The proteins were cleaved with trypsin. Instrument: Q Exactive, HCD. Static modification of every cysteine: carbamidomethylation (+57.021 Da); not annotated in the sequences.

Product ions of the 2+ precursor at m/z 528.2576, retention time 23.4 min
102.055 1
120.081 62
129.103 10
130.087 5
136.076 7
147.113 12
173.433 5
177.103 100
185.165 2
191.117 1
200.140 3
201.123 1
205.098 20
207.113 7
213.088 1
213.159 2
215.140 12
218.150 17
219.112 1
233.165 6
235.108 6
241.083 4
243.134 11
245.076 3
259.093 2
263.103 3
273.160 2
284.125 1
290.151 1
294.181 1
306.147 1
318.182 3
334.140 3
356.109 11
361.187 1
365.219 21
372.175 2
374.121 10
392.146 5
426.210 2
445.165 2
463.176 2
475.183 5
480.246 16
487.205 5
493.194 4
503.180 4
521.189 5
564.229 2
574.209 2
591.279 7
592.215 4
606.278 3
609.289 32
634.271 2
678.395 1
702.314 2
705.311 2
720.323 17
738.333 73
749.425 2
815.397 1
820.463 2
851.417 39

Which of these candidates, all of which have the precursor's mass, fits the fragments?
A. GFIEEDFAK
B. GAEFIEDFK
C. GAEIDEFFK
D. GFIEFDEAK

(A)
b and y ion matches: 10 for A, 2 for B, 2 for C and 8 for D.

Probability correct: 99%
Explained peaks: 102.055 [imm(E)], 120.081 [imm(F)], 129.103 [y1-H2O], 130.087 [y1-NH3], 147.113 [y1], 177.103 [a2], 191.117 [internal-FA-CO], 200.140 [y2-H2O], 201.123 [y2-NH3], 205.098 [b2], 215.140 [internal-IE-CO], 218.150 [y2], 219.112 [internal-FA], 235.108 [internal-DF-CO], 241.083 [internal-EE-H2O], 243.134 [internal-IE], 245.076 [internal-ED], 259.093 [internal-EE], 263.103 [internal-DF], 318.182 [b3], 334.140 [internal-DFA], 356.109 [internal-EED-H2O], 365.219 [y3], 372.175 [internal-IEE], 374.121 [internal-EED], 392.146 [internal-EDF], 426.210 [y7++], 480.246 [y4], 487.205 [internal-IEED], 521.189 [internal-EEDF], 591.279 [y5-H2O], 609.289 [y5], 720.323 [y6-H2O], 738.333 [y6], 851.417 [y7]